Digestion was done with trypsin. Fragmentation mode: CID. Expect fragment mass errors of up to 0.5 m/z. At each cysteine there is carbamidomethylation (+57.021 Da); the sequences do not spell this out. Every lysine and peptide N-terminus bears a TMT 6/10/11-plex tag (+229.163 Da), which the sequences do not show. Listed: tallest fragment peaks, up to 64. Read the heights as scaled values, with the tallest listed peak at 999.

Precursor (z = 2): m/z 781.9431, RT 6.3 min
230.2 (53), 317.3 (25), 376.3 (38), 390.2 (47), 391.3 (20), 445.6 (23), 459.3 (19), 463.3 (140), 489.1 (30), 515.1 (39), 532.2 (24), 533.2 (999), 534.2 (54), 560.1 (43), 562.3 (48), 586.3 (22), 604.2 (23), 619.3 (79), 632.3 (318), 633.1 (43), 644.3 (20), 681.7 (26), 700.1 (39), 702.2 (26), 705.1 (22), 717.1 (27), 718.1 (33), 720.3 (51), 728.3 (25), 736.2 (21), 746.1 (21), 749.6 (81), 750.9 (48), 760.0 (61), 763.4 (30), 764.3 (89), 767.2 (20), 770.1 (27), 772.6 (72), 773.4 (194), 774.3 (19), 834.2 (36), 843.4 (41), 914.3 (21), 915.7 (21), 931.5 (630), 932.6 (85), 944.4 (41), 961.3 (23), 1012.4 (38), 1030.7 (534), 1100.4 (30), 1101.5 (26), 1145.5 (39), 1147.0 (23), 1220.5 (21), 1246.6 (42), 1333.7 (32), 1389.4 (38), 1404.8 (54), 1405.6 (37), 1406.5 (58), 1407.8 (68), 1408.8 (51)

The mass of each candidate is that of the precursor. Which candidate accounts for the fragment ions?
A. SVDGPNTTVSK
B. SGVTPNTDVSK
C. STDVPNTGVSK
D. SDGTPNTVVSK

(C)

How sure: 99%
Assigned peaks: {"376.3": "y_1", "463.3": "y_2", "562.3": "y_3", "619.3": "y_4", "720.3": "y_5", "931.5": "y_7", "1030.7": "y_8", "1246.6": "y_10", "317.3": "b_1", "533.2": "b_3", "632.3": "b_4", "843.4": "b_6", "944.4": "b_7", "1100.4": "b_9", "515.1": "b_3-H2O", "390.2": "a_2", "604.2": "a_4", "534.2": "b_3 iso1", "633.1": "b_4 iso1", "932.6": "y_7 iso1", "1101.5": "b_9 iso1"}